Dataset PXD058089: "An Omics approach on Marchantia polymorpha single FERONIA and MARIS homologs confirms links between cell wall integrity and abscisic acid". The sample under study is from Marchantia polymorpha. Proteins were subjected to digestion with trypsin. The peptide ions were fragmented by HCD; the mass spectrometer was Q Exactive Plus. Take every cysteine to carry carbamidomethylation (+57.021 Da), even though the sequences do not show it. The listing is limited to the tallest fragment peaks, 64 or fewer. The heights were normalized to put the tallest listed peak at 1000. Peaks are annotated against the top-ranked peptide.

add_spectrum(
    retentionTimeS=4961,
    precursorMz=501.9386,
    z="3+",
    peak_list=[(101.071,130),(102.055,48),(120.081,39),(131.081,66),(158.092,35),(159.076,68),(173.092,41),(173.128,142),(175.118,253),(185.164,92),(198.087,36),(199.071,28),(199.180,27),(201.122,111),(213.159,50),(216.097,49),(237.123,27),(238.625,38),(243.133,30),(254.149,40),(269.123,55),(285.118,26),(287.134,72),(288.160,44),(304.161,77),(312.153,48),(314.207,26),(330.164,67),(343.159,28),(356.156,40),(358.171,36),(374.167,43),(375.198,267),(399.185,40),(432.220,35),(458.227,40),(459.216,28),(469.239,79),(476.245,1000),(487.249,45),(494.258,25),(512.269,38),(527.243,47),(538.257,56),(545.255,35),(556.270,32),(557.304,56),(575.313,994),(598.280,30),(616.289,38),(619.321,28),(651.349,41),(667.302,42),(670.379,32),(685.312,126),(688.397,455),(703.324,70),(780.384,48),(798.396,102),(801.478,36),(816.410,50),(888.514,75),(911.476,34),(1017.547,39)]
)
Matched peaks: y(1) = 175.118 | y(2) = 304.161 | y(3) = 375.198 | y(4) = 476.245 | y(4)++ = 238.625 | y(5) = 575.313 | y(5)++ = 288.160 | y(6) = 688.397 | y(7) = 801.478 | y(8) = 888.514 | y(9) = 1017.547 | b(2) = 159.076 | b(3) = 287.134 | b(4) = 374.167 | b(5) = 487.249 | b(6) = 616.289 | b(7) = 703.324 | b(8) = 816.410 | y(1)-NH3 = 158.092 | y(3)-NH3 = 358.171 | y(4)-NH3 = 459.216 | y(5)-H2O = 557.304 | b(3)-H2O = 269.123 | b(4)-H2O = 356.156 | b(5)-H2O = 469.239 | b(6)-H2O = 598.280 | b(7)-H2O = 685.312 | b(8)-H2O = 798.396 | b(9)-H2O = 911.476 | a(2) = 131.081 | int. TA = 173.092 | int. SL-CO = 173.128 | int. LV-CO = 185.164 | int. SQ-H2O = 198.087 | int. SL = 201.122 | int. LV = 213.159 | int. SQ = 216.097 | int. LE = 243.133 | int. SLE-H2O = 312.153 | int. SLL = 314.207 | int. SLE = 330.164 | Imm-Q = 101.071 | Imm-E = 102.055
Best match: ASQSLESLLVTAER [confident]
Modified residues: none
Elemental formula: C63H110N18O24
Calculated monoisotopic mass: 1502.7940 Da
Precursor mass error: -0.0 ppm
Matched intensity: 87%
Bond coverage: 12 of 13
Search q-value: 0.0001
Order not fixed by the main ion series: A1-S2